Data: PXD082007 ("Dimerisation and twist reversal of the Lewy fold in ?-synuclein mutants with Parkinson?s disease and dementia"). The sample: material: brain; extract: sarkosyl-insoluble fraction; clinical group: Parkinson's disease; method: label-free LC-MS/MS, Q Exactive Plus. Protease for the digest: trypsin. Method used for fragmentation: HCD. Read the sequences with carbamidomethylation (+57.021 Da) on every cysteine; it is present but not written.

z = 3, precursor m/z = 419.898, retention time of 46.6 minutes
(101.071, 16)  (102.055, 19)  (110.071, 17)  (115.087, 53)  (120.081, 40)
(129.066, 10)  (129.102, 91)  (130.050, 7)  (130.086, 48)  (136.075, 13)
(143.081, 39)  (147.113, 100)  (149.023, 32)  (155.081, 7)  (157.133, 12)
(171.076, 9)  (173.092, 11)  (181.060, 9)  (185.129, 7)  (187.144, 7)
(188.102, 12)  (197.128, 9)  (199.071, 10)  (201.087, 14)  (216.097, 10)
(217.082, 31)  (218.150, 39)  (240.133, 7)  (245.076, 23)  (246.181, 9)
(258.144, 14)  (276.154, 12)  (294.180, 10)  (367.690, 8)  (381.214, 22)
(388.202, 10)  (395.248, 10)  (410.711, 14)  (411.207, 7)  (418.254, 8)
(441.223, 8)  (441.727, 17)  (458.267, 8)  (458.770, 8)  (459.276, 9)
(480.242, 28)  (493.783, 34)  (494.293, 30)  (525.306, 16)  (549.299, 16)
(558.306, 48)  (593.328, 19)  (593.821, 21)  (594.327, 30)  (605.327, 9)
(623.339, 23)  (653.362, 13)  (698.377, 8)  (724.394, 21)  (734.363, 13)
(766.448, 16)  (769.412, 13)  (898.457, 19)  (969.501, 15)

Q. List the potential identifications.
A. AAEALVREAEAK
Match probability: 99%
Other possibilities: none found

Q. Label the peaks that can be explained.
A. imm E at 102.055; a2 at 115.087; y1-H2O at 129.102; y1-NH3 at 130.086; b2 at 143.081; y1 at 147.113; y2 at 218.150; y8(2+) at 458.267; y8(2+) 13C at 458.770; y8(2+) 13C2 at 459.276; y9(2+) at 493.783; y10-H2O(2+) at 549.299; y10(2+) at 558.306; y11(2+) at 593.821; y11(2+) 13C at 594.327

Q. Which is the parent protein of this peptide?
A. Laminin subunit alpha-1 (LAMA1, P25391), residues 1763 to 1774.

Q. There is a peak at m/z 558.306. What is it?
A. m/z 558.306 = y10(2+); the last 10 residues (EALVREAEAK), charge 2+.

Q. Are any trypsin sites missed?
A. 1; cleavage was missed after R7.